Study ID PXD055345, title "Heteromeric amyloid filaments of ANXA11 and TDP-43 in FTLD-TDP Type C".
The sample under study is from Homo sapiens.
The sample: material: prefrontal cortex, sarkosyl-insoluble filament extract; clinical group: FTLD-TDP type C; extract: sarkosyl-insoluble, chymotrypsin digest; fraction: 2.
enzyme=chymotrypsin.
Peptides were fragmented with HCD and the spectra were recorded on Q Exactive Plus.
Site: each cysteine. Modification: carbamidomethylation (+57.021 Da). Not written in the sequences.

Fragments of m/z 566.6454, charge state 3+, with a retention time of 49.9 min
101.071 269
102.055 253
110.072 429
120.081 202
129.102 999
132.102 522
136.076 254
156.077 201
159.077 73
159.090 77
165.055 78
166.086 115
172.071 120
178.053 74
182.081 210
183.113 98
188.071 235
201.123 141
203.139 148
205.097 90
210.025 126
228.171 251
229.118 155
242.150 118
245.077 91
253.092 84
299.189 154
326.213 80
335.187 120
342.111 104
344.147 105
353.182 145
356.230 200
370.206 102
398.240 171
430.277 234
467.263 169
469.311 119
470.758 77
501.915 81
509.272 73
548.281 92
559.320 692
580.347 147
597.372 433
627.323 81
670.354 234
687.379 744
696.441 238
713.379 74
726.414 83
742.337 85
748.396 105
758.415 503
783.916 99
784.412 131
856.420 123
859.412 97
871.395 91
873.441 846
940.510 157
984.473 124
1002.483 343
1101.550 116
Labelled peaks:
873.441,y8
687.379,y6
559.320,y5
132.102,y1
758.415,y7
597.372,b5
1002.483,y9
101.071,Q immonium
102.055,E immonium
228.171,b2
696.441,b6
430.277,y4
670.354,y6-NH3
356.230,b3
940.510,b8
229.118,VE internal
299.189,b5++
203.139,y2
580.347,b5-NH3
201.123,VE-CO internal
784.412,b14++ iso1
984.473,y9-H2O
856.420,y8-NH3
335.187,y6-H2O++
469.311,b4
242.150,QL internal
1101.550,y10
344.147,VED internal
748.396,b13++
370.206,QLQ internal
783.916,b14++
245.077,ED internal
470.758,b8++
Best match: VKQLQVEDAQERAAL
ID confidence: 99%
PTMs: none; Calculated monoisotopic mass: 1696.9108 Da; Mass error: +2.1 ppm; Cleavages seen: 12 of 14; Protein: SH3 and multiple ankyrin repeat domains protein 3 (SHANK3, Q9BYB0); Species: Homo sapiens; Neutral mass: 1696.914 Da; Order not shown by the fragments: V1-K2, R12-A13